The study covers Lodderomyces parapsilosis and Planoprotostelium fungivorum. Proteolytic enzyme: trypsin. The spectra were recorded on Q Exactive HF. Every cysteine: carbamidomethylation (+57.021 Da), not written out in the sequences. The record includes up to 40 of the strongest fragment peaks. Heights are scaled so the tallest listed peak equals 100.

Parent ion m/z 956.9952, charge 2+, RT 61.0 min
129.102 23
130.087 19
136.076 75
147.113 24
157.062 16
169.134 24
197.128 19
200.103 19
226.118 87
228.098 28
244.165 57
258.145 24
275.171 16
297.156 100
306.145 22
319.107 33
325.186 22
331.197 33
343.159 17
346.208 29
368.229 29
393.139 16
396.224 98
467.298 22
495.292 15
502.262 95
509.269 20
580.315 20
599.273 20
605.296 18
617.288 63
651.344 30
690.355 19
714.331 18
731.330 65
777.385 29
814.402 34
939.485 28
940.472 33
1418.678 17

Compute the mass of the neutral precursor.
1911.976 Da, which is the difference m/z − 1.00728 multiplied by 2.

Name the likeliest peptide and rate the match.
VPQAVYNDLVYAAYAQK
Match probability: 99%

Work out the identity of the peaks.
147.11 is y1, 275.17 is y2, 346.21 is y3, 509.27 is y4, 651.34 is y6, 814.40 is y7, 197.13 is b2, 325.19 is b3, 396.22 is b4, 495.29 is b5, 129.10 is y1-H2O, 130.09 is y1-NH3, 258.15 is y2-NH3, 169.13 is a2, 368.23 is a4, 467.30 is a5, 297.16 is internal PQA, 306.15 is internal YAA, 343.16 is internal NDL, 393.14 is internal YND, 136.08 is imm Y